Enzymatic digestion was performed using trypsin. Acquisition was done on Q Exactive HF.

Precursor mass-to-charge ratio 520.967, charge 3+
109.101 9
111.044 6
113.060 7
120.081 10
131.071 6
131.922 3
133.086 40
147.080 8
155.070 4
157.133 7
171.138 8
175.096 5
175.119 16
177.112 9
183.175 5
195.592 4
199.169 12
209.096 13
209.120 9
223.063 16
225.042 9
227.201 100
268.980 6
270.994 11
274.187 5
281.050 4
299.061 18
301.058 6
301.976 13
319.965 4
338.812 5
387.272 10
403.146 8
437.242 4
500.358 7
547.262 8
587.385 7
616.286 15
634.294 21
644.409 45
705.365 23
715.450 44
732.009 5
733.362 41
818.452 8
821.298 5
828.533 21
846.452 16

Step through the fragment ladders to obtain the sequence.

The neutral mass is 1559.879 Da for the 3+ precursor at m/z 520.967.

y ions, from the C-terminus, starting at water plus a proton (19.018):
y1 175.119: +156.101 = R
y2 274.187: +99.068 = V
y3 387.272: +113.085 = L/I
y4 500.358: +113.086 = L/I
y5 587.385: +87.027 = S
y6 644.409: +57.024 = G
y7 715.450: +71.041 = A
y8 828.533: +113.083 = L/I
Last y -> MH+ (whole peptide): 732.35 = a gap, not read here

b series, reading in from the N-terminus, initial value a proton (1.007):
b ion 547.262: +546.255 = a gap, not read here
b ion 634.294: +87.032 = S
b ion 733.362: +99.068 = V
b ion 846.452: +113.090 = L/I

So far the sequence reads [gap 546.255]SVLAGSLLVR, with masses in place of the unread parts. Read L as L or I.

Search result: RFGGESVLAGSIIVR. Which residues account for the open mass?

The gap of 546.255 is RFGGE, calculated 546.255.
The whole peptide comes to 1559.878 Da, against 1559.879 measured.

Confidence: 99%
Fragment assignments:
120.081 immonium F
175.119 y_1
274.187 y_2
387.272 y_3
500.358 y_4
547.262 b_5
587.385 y_5
616.286 b_6-H2O
634.294 b_6
644.409 y_6
705.365 a_7
715.450 y_7
733.362 b_7
818.452 a_8
828.533 y_8
846.452 b_8